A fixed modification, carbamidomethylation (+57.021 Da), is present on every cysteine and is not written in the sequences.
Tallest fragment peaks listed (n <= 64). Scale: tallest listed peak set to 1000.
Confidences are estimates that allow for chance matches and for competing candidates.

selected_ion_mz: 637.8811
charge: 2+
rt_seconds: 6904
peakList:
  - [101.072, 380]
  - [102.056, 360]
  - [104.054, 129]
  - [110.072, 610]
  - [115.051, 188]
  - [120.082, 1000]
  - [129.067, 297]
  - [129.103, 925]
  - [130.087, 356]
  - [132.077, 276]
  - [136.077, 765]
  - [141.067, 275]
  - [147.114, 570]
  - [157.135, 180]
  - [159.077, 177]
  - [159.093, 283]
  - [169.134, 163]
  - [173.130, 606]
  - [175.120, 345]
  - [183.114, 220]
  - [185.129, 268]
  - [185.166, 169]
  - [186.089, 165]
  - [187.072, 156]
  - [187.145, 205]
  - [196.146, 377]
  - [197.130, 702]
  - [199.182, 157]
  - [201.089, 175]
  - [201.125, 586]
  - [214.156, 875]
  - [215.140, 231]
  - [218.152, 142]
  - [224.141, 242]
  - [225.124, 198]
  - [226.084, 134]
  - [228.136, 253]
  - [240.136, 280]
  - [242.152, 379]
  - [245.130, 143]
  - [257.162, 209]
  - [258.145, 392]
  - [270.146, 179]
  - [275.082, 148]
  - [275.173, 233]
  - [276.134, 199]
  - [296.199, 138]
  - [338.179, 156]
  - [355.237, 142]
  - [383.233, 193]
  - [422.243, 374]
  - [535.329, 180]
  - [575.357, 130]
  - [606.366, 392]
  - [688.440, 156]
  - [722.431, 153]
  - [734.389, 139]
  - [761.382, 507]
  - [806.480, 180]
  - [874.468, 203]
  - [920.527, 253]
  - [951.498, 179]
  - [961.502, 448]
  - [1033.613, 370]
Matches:
1) QLLNSIALFQK | 0.99
Mods: none; Error: +6.4 ppm; Matched intensity: 40%; Backbone bonds with an ion: 8 of 10; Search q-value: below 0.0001; Protein: Sec39 domain-containing protein (CAALFM_CR07350WA, A0A1D8PTH2); Organism: Candida albicans; Precursor neutral mass: 1273.748 Da; Order taken from the database: Q1-L2, S5-I6
Interpreted peaks: 147.114 is y1 +K, 275.173 is y2 +Q, 422.243 is y3 +F, 535.329 is y4 +L, 606.366 is y5 +A, 806.480 is y7 +SI, 920.527 is y8 +N, 1033.613 is y9 +L, 242.152 is b2 +QL, 355.237 is b3 +L, 129.103 is y1-H2O, 130.087 is y1-NH3, 257.162 is y2-H2O, 258.145 is y2-NH3, 224.141 is b2-H2O, 225.124 is b2-NH3, 722.431 is b7-H2O, 101.072 is a1, 214.156 is a2, 120.082 is F immonium

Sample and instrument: The analysed material came from Candida albicans. The sample: material: isolated mitochondria; extract: FASP trypsin digest. Digest: trypsin. Instrument: LTQ Orbitrap Elite, HCD.